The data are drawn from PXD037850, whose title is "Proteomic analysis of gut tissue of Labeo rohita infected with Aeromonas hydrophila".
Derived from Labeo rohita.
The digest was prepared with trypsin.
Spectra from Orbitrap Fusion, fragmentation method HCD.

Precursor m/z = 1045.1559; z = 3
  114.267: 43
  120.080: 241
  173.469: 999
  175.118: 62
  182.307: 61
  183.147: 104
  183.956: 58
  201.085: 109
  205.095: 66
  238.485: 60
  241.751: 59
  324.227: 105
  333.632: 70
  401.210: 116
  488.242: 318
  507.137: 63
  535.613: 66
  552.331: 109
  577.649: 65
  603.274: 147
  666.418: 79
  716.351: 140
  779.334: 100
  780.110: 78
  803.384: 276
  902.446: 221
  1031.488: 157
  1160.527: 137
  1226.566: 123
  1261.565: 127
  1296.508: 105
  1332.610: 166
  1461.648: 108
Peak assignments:
y1 +R	175.118
y3 +PE	401.210
y4 +S	488.242
y5 +D	603.274
y6 +L	716.351
y7 +S	803.384
y8 +V	902.446
y9 +E	1031.488
y10 +E	1160.527
y11 +T	1261.565
y12 +A	1332.610
y13 +E	1461.648
b5	552.331
b11	1226.566
internal-AE	201.085
internal-PIL	324.227
imm. F	120.080
Ranking: {"VEPILLDDDTDDLFAEATEEVSLDSPER": "90%"}
Elemental formula: C134H209N31O55 | Theoretical neutral mass: 3132.4510 Da | Error: -1.6 ppm | Explained intensity: 56% | Bond coverage: 14 of 27 | Precursor neutral mass: 3132.446 Da | Residues whose order the peaks leave open: V1-L5, L6-D11, D12-A15, P26-E27